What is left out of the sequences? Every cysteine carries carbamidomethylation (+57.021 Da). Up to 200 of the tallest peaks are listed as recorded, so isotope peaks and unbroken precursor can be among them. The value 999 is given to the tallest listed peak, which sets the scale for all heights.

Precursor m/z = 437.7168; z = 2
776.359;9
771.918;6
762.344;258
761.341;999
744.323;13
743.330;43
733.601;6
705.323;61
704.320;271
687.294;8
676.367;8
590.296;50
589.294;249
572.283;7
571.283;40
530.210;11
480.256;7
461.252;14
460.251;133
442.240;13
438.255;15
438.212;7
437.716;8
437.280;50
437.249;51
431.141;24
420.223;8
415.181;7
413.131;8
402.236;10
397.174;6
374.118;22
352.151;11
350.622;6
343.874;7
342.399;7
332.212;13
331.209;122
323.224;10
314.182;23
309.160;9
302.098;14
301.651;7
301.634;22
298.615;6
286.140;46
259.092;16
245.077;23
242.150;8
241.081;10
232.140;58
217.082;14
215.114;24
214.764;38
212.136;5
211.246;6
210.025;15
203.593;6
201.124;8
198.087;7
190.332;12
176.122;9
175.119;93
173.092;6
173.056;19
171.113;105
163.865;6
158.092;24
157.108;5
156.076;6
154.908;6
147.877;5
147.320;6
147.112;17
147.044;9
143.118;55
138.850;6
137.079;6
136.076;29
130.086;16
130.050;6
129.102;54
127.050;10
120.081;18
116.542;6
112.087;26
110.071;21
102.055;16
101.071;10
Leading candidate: IGDEEVGR, confident, 99%
Chemical formula: C35H59N11O15
Calculated mass: 873.4192 Da
Precursor mass error: -0.2 ppm
Explained intensity: 82%
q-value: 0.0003
Observed mass: 873.419 Da
Order not fixed by the main ion series: none
Peak assignments:
761.34 → y7
704.32 → y6
762.34 → y7 M+1
589.29 → y5
460.25 → y4
331.21 → y3
171.11 → b2
175.12 → y1
705.32 → y6 M+1
232.14 → y2
143.12 → a2
590.30 → y5 M+1
286.14 → b3
743.33 → y7-H2O
571.28 → y5-H2O
112.09 → R-NH3 immonium
431.14 → internal GDEE
158.09 → y1-NH3
215.11 → y2-NH3
314.18 → y3-NH3
245.08 → internal DE
374.12 → internal DEE
173.06 → internal GD
259.09 → internal EE
102.06 → E immonium
302.10 → internal GDE
461.25 → y4 M+1
217.08 → internal DE-CO
442.24 → y4-H2O
332.21 → y3 M+1
241.08 → internal EE-H2O
176.12 → y1 M+1
687.29 → y6-NH3
437.72 → precursor²⁺
415.18 → b4
572.28 → y5-H2O M+1
397.17 → b4-H2O
157.11 → y1-H2O

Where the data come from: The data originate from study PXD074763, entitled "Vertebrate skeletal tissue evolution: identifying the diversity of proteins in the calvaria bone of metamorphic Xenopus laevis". The sample analysed here came from Xenopus laevis. The protein sample was treated with trypsin for digestion. MS instrument: Q Exactive HF-X | fragmentation: HCD.